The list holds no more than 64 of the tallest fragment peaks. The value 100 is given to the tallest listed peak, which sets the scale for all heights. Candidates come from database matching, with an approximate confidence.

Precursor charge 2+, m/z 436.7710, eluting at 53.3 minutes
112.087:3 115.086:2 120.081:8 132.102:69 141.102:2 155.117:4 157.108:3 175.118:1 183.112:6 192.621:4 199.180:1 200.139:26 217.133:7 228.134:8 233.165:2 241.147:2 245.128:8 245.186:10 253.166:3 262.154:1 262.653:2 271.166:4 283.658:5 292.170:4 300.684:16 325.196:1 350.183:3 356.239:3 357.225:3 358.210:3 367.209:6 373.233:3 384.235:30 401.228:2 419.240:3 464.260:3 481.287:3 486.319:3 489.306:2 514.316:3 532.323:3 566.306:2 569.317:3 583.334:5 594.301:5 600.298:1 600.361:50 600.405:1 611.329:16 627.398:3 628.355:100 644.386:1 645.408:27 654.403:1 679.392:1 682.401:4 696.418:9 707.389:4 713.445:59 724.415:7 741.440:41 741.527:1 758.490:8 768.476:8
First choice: NLRPFLL (confidence 0.50); else NLRPFLI (confidence 0.50)
Matched peaks for the first candidate: 112.087 is imm. R-NH3, 120.081 is imm. F, 132.102 is y1, 200.139 is a2, 217.133 is int(PF-CO), 228.134 is b2, 241.147 is b4(2+), 245.128 is int(PF), 245.186 is y2, 356.239 is a3, 358.210 is int(PFL), 367.209 is b3-NH3, 384.235 is b3, 401.228 is int(RPF), 464.260 is b4-NH3, 481.287 is b4, 489.306 is y4, 514.316 is int(LRPF), 600.361 is a5, 611.329 is b5-NH3, 628.355 is b5, 645.408 is y5, 713.445 is a6, 724.415 is b6-NH3, 741.440 is b6, 758.490 is y6

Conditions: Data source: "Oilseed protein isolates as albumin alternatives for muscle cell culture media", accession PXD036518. Conditions of this sample: organism: Brassica napus; material: rapeseed protein isolate; extract: alkaline extraction, acid precipitation, soluble at pH 7.2, ultrafiltration 3 kDa. Digested with trypsin. Mass spectrometer Orbitrap Exploris 480, fragmentation HCD.